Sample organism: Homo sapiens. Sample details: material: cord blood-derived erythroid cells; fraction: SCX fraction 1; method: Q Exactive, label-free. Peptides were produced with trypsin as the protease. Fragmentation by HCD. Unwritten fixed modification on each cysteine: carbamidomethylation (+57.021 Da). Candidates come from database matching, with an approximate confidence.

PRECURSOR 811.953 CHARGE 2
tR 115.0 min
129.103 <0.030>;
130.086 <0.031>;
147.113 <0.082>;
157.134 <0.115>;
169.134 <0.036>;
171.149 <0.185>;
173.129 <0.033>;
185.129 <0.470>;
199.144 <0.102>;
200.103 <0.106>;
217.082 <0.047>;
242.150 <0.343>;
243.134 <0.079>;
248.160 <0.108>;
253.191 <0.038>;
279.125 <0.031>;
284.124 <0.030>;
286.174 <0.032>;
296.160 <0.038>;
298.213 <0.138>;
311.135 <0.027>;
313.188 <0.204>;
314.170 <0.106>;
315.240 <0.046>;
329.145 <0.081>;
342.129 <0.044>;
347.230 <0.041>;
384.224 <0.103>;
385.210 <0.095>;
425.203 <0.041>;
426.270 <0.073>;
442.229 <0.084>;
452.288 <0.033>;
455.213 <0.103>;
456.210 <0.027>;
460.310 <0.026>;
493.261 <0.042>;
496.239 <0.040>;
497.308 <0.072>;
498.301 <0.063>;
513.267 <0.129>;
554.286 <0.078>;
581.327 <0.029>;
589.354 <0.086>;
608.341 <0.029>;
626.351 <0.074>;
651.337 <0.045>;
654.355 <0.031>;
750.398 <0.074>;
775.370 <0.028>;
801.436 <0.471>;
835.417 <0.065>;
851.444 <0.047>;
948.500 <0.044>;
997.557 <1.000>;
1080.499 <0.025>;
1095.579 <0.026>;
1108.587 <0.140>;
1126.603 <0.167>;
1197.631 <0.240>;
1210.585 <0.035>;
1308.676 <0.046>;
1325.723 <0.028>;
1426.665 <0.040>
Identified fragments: 147.11 y1 +K, 248.16 y2 +T, 347.23 y3 +V, 460.31 y4 +L, 589.35 y5 +E, 801.44 y7 +PD, 997.56 y9 +PV, 1126.60 y10 +Q(deam), 1197.63 y11 +A, 185.13 b2 +LA, 298.21 b3 +L, 426.27 b4 +Q, 497.31 b5 +A, 626.35 b6 +Q(deam), 129.10 y1-H2O, 130.09 y1-NH3, 1108.59 y10-H2O, 1308.68 y12-NH3, 608.34 b6-H2O, 157.13 a2, 200.10 internal-QA, 242.15 internal-LQ, 243.13 internal-EL, 313.19 internal-ALQ, 329.15 internal-QAQ(deam), 342.13 internal-PDE, 384.22 internal-ALQA, 442.23 internal-LQAQ(deam), 455.21 internal-PDEL, 554.29 internal-PDELV, 651.34 internal-PVPDEL
Potential peptides:
#1 LALQAQ(deam)PVPDELVTK (prob. 99%)
Mods: deamidation on Q6; Elemental formula: C73H123N17O24; Calculated mass: 1621.8927 Da; Matched intensity: 74%; Bond coverage: 11 of 14; Protein: Ankyrin-1 (ANK1, P16157); Position in protein: 1106-1120; Protein's organism: Homo sapiens; Precursor neutral mass: 1621.891 Da